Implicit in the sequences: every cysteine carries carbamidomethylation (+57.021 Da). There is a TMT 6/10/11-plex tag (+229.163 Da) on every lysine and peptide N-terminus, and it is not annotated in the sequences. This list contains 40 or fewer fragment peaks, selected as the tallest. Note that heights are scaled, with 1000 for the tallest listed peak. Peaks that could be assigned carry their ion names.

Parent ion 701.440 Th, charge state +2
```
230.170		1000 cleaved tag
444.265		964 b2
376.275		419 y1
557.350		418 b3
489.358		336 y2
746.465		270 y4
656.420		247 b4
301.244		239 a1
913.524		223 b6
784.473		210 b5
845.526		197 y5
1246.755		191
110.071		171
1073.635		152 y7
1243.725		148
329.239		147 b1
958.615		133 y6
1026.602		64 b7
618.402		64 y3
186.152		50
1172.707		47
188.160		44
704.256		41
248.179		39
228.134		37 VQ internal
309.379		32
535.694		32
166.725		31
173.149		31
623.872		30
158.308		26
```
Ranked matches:
1. VDIVQELK - 0.99
Modifications: only the fixed ones
Formula: C58[13C]8H114N12[15N]2O18
Intensity explained: 85%
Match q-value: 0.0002
Protein match: Pyridoxal kinase (PDXK, O00764)
Precursor neutral mass: 1400.865 Da
Termini: one end was not made by the enzyme
Order not shown by the fragments: none

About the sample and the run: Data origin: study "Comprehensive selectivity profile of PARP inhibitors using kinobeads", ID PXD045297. The origin of the sample is Homo sapiens. Recorded for this sample: material: lysate mix of HEK293, K-562, HepG2 cells and placenta; method: kinobeads pull-down, TMT labelled. The enzyme used for digestion was trypsin.